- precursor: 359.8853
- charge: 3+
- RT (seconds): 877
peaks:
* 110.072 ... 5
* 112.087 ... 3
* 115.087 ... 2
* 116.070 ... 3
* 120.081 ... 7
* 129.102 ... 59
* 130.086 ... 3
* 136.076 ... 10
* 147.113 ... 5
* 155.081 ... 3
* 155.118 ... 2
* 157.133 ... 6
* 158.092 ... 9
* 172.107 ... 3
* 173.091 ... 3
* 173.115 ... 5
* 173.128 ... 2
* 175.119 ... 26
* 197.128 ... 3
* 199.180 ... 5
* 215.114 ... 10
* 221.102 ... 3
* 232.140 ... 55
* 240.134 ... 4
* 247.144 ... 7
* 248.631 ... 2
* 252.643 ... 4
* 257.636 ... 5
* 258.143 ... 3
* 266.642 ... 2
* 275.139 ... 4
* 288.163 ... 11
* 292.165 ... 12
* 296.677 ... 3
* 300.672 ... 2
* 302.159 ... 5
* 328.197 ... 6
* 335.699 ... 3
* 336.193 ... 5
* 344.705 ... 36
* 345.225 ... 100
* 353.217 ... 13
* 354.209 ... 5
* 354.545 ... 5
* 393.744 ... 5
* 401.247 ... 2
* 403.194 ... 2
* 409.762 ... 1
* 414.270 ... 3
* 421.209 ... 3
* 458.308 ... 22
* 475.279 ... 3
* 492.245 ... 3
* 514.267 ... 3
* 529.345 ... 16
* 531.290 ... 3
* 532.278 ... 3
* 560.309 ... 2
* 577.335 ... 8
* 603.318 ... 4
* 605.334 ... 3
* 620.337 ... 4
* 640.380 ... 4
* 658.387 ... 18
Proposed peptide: KYKEALLGR (confidence 99%)
Formula: C49H84N14O13
Precursor error: -0.1 ppm
Share of listed intensity explained: 61%
Bonds covered: 8 of 8
Precursor neutral mass: 1076.634 Da
Fragment matches: y3 (345.23), y2 (232.14), y1 (175.12), y4 (458.31), y6 (658.39), y5 (529.35), b2 (292.17), y2-NH3 (215.11), immonium Y (136.08), y1-NH3 (158.09), y3-NH3 (328.20), prec-NH3^3+ 13C (354.55), b5-NH3^2+ (302.16), y7^2+ (393.74), prec-NH3^3+ (354.21), y3^2+ (173.12), b5 (620.34), internal KE-H2O (240.13), b5-NH3 (603.32), b2-NH3 (275.14), y6-H2O (640.38), y8^2+ (475.28), internal YKEA (492.25), b4-NH3 (532.28), immonium R-NH3 (112.09), internal KE (258.14), internal YKE (421.21), b4-H2O (531.29), internal YKE-H2O (403.19), b4-NH3^2+ (266.64)

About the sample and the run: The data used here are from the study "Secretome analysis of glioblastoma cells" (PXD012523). The origin of the sample is Homo sapiens. Sample conditions: strain: LN308 glioblastoma cell line; material: conditioned medium (secretome); medium: serum-free DMEM; extract: ethanol-precipitated proteins, tryptic digest. Digestion protease: trypsin. For these measurements the instrument was Q Exactive and fragmentation was done by HCD.